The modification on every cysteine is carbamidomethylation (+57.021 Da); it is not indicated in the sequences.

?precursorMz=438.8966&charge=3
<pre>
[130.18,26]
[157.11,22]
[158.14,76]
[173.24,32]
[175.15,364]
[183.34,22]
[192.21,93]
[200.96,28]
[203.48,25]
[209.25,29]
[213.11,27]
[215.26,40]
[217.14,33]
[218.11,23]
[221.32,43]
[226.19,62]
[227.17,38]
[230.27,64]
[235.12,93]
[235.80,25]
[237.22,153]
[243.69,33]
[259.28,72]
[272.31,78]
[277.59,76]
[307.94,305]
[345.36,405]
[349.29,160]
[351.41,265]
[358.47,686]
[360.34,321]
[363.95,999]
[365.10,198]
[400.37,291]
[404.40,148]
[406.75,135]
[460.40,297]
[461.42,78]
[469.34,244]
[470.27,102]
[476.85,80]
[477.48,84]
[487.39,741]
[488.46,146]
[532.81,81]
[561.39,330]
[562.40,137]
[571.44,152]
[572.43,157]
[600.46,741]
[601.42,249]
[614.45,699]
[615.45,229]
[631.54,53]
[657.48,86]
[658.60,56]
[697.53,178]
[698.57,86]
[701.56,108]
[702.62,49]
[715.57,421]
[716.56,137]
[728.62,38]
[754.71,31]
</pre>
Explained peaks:
mz,ion
175.15,y(1) +R
345.36,y(3) +GL
173.24,y(3)++
460.40,y(4) +D
272.31,y(5)++ +T[-18.0106]
614.45,y(6) +A
307.94,y(6)++
715.57,y(7) +T
358.47,y(7)++
400.37,b(3) +RNE
487.39,b(4) +S
600.46,b(5) +L
701.56,b(6) +T
351.41,b(6)++
697.53,y(7)-H2O
469.34,b(4)-H2O
572.43,a(5)
461.42,y(4) 13C
470.27,b(4)-H2O 13C
488.46,b(4) 13C
601.42,b(5) 13C
615.45,y(6) 13C
698.57,y(7)-H2O 13C
702.62,b(6) 13C
716.56,y(7) 13C
Top candidate: RNESLTAT[-18.0106]DGLR
Probability correct: 70%
Other candidates: RNESLTATD[-18.0106]GLR (prob. 5%)

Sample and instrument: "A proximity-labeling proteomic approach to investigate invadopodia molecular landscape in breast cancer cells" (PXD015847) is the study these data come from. Sample origin: Homo sapiens. Sample conditions: strain: MDA-MB-231; material: cells; extract: avidin pulldown of biotinylated proteins. The digestion used trypsin. What were the spectra measured on? LTQ Orbitrap Velos. Fragments were measured at unit resolution, so match them within 0.5 m/z.